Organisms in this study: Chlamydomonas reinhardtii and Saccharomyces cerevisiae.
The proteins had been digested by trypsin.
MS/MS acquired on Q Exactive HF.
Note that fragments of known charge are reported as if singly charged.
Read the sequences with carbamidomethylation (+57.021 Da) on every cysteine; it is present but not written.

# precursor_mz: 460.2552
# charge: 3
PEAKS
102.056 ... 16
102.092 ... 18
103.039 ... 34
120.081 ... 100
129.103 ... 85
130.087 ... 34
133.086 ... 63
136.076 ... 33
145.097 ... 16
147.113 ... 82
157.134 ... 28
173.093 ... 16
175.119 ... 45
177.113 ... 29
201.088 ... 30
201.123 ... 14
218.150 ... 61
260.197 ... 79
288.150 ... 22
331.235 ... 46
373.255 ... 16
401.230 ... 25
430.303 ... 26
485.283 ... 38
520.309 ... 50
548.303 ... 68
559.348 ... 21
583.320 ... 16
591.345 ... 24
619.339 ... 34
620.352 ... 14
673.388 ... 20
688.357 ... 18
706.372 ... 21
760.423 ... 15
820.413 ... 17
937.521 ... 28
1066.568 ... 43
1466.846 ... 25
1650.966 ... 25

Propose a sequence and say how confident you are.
{"MRIFASNEVIAK": 0.99}

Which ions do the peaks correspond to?
102.056 (immonium E), 120.081 (immonium F), 129.103 (y(1)-H2O), 130.087 (y(1)-NH3), 147.113 (y(1)), 201.123 (b(3)++), 218.150 (y(2)), 288.150 (b(2)), 331.235 (y(3)), 401.230 (b(3)), 430.303 (y(4)), 520.309 (a(4)), 548.303 (b(4)), 559.348 (y(5)), 591.345 (a(5)), 619.339 (b(5)), 673.388 (y(6)), 688.357 (b(6)-H2O), 706.372 (b(6)), 760.423 (y(7)), 820.413 (b(7))

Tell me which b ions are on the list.
b2, b3, b4, b5, b6 and b7.

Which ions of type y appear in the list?
y1, y2, y3, y4, y5, y6 and y7.

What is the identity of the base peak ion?
m/z 120.081 is immonium F: the immonium ion of phenylalanine.

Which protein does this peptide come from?
Large ribosomal subunit protein eL20A (RPL20A, P0CX23, Saccharomyces cerevisiae), residues 27 to 38.